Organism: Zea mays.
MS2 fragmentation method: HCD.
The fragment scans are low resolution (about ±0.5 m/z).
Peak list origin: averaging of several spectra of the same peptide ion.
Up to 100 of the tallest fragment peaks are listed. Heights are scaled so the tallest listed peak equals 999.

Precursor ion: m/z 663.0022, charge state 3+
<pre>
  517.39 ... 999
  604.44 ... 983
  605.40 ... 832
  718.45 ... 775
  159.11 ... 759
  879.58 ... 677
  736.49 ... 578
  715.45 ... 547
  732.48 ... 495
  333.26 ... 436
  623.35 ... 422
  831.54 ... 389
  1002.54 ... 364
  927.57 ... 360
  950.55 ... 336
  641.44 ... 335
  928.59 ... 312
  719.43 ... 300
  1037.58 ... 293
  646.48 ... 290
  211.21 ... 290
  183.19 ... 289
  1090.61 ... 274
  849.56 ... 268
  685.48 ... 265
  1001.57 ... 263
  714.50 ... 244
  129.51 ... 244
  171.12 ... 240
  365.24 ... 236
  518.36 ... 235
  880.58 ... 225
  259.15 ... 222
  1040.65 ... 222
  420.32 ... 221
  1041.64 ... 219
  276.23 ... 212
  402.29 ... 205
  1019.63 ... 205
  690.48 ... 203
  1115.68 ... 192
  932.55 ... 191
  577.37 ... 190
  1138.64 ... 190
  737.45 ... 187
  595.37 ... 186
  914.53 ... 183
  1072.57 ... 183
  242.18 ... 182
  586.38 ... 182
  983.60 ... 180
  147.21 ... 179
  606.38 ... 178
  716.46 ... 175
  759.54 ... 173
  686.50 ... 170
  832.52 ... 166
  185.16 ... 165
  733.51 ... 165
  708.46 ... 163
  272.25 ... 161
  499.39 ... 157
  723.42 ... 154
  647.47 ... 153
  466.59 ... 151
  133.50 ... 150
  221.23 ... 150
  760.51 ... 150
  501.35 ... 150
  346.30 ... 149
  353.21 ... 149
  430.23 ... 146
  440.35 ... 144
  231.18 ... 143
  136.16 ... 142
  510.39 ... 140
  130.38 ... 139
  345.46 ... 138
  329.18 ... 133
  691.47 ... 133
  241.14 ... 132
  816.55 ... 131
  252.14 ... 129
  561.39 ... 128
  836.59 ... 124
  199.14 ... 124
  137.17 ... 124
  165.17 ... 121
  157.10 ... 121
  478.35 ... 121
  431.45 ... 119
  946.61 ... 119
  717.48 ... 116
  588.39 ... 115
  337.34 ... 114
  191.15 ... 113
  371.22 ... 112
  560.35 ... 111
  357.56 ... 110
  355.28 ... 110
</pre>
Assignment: EELNHIITSAFQSPSWK, very strong
Molecular formula: C90H135N23O28
Bond coverage: 11 of 16
Order taken from the database: L3-H5, T8-A10
Marked peaks: 517.39 is y4; 604.44 is y5; 718.45 is b6-18; 159.11 is imm. W; 879.58 is y7; 736.49 is b6; 715.45 is y6-17; 732.48 is y6; 333.26 is y2; 623.35 is b5; 831.54 is b7-18; 950.55 is y8 or b8; 719.43 is b6-18 13C; 1037.58 is y9 or b9; 1090.61 is b10-18; 849.56 is b7; 518.36 is y4 13C; 880.58 is y7 13C; 259.15 is b2; 420.32 is y3; 402.29 is y3-18; 1019.63 is b9-18 or y9-18; 932.55 is b8-18 or y8-18; 1138.64 is y10; 737.45 is b6 13C; 595.37 is a5; 586.38 is y5-18; 147.21 is y1; 716.46 is y6-17 13C; 733.51 is y6 13C; 708.46 is a6; 499.39 is y4-18; 231.18 is a2; 241.14 is b2-18